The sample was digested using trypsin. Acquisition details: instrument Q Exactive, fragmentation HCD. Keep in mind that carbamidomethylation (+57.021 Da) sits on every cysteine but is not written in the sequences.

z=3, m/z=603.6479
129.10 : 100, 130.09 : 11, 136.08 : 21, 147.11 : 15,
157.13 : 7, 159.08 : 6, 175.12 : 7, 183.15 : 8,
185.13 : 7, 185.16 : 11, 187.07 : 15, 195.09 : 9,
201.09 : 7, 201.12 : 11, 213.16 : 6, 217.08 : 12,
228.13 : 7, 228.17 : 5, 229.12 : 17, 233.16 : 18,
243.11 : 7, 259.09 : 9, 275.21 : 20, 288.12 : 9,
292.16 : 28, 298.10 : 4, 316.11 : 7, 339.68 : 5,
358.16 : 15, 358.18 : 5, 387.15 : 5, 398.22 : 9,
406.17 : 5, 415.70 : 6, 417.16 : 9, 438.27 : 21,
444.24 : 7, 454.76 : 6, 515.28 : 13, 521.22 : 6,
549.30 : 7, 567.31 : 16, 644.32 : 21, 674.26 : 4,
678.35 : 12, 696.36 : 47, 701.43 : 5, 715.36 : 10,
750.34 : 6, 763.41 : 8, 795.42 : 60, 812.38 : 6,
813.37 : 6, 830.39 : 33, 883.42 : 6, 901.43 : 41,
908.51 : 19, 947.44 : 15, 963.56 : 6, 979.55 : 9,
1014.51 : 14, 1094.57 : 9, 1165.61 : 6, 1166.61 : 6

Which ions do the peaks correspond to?
y1 +K = 147.11; y2 +K = 275.21; y3 +Y = 438.27; y4 +E = 567.31; y5 +E = 696.36; y6 +V = 795.42; y6^2 = 398.22; y7 +L = 908.51; y7^2 = 454.76; y8 +A = 979.55; y9 +D = 1094.57; y10 +A = 1165.61; b2 +KV = 228.17; b4 +TD = 444.24; b5 +A = 515.28; b6 +E = 644.32; b7 +A = 715.36; b7^2 = 358.18; b8 +D = 830.39; b8^2 = 415.70; b9 +A = 901.43; b10 +L = 1014.51; y1-H2O = 129.10; y1-NH3 = 130.09; y4-H2O = 549.30; y5-H2O = 678.35; y5-H2O^2 = 339.68; b8-H2O = 812.38; b8-NH3 = 813.37; b9-H2O = 883.42; int AL-CO = 157.13; int DA-CO = 159.08; int AL = 185.13; int LV-CO = 185.16; int DA = 187.07; int AE = 201.09; int VT = 201.12; int LV = 213.16; int TD = 217.08; int VE = 229.12; int EE = 259.09; int TDA = 288.12; int YK = 292.16; int DAE-H2O = 298.10; int DAE = 316.11; int VEE = 358.16; int DAEA = 387.15; int TDAE = 417.16; int VEEY = 521.22; Y immonium = 136.08; y10 isotope = 1166.61

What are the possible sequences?
KVTDAEADALVEEYKK
Reliability: 99%

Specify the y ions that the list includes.
y1, y2, y3, y4, y5, y6, y7, y8, y9 and y10.